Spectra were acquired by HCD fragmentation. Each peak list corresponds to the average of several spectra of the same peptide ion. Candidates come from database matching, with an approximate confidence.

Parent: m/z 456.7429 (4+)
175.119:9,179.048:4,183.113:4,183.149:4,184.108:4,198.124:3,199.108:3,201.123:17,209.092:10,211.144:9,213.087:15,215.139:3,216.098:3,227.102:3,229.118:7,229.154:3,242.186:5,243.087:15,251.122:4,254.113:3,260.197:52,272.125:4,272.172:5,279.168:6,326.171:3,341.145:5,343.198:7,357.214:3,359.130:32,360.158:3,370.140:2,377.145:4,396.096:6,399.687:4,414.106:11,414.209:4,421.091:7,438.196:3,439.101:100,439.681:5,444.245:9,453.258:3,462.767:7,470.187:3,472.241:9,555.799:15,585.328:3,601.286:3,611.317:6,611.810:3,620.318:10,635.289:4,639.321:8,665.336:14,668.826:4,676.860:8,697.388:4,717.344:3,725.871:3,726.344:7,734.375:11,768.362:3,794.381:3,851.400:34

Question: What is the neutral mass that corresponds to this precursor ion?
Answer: 1822.942 Da. Working: subtract the proton mass 1.00728 from the m/z, then multiply by 4.

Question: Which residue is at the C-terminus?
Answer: Lysine (K).

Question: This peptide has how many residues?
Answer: Length: 16 residues.

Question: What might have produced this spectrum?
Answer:
  IDKDIEGEARPQPDIK [0.99]

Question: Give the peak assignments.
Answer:
a2: 201.123
b2: 229.118
y2-H2O: 242.186
y2: 260.197
internal PDI: 326.171
internal QPD: 341.145
b3: 357.214
internal GEAR: 414.209
internal PQPD: 438.196
a4: 444.245
internal ARPQ: 453.258
y8++: 462.767
b4: 472.241
y10++: 555.799
b5: 585.328
y11-H2O++: 611.317
y11-NH3++: 611.810
y11++: 620.318
y6: 697.388
y13++: 734.375

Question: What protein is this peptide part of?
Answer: Energy-dependent translational throttle protein EttA (ettA, P0A9W3), residues 55 to 70.

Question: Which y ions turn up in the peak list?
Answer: y2, y6, y8, y10, y11 and y13.